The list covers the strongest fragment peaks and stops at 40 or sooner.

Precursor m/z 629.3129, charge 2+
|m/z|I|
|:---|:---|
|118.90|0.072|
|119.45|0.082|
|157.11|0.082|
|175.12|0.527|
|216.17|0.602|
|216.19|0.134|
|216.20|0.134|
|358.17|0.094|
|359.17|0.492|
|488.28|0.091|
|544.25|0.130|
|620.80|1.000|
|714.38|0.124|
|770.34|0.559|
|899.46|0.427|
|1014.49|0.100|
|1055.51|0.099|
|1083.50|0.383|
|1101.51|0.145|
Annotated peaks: 175.12 y(1) +R, 488.28 y(4) +IAE, 714.38 y(6) +PE, 899.46 y(8) +AN, 1014.49 y(9) +D, 1101.51 y(10) +S, 359.17 b(3) +RSD, 544.25 b(5) +AN, 770.34 b(7) +PE, 1083.50 b(10) +IAE, 157.11 y(1)-18, 358.17 y(3)-17, 1055.51 a(10), 620.80 precursor-17(2+)
Assignment: RSDANPEIAER
Assignment confidence: secure
Molecular formula: C50H84N18O20 | Monoisotopic mass: 1256.6109 Da | Mass error: +0.3 ppm | Order taken from the database: A4-N5, P6-E7, I8-E10

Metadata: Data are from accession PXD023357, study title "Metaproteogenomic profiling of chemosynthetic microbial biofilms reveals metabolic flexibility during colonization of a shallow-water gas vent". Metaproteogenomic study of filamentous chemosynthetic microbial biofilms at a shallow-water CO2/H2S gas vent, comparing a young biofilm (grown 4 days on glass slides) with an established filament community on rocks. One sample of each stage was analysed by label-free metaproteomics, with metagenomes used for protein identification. Sample details: organism: microbial mat metagenome (Epsilon- and Gammaproteobacteria); material: filamentous microbial biofilm; setting: shallow-water marine gas vent, about 3 m depth; extract: total protein, Laemmli buffer and urea, in-gel trypsin digest; method: label-free nanoLC-MS/MS, C18, Q Exactive HF, data-dependent acquisition. Digestion enzyme: trypsin.